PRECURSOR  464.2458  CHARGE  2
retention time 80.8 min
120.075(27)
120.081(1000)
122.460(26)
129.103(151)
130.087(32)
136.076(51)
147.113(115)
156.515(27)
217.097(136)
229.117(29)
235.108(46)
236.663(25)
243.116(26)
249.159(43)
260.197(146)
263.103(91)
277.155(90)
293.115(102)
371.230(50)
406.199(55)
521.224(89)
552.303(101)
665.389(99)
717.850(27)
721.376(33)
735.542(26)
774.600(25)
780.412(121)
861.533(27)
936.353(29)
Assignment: FDIYEIK
ID confidence: 0.99
Modified residues: none; Chemical formula: C45H66N8O13; Theoretical neutral mass: 926.4749 Da; Mass error: +2.3 ppm; Bonds covered: 5 of 6; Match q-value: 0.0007; Measured neutral mass: 926.477 Da; Order not shown by the fragments: Y4-E5
Fragment annotation:
120.081 → F immonium
129.103 → y1-H2O
130.087 → y1-NH3
136.076 → Y immonium
147.113 → y1
229.117 → int. DI
235.108 → a2
249.159 → int. IY-CO
260.197 → y2
263.103 → b2
277.155 → int. IY
293.115 → int. YE
371.230 → y3-H2O
406.199 → int. IYE
521.224 → int. DIYE
552.303 → y4
665.389 → y5
780.412 → y6

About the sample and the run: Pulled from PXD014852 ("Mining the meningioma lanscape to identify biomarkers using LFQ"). The biological source of the sample is Homo sapiens. The sample: material: brain tumor tissue; clinical group: meningioma. Enzyme used for proteolysis: trypsin. Tandem mass spectra were obtained on Q Exactive by means of HCD fragmentation.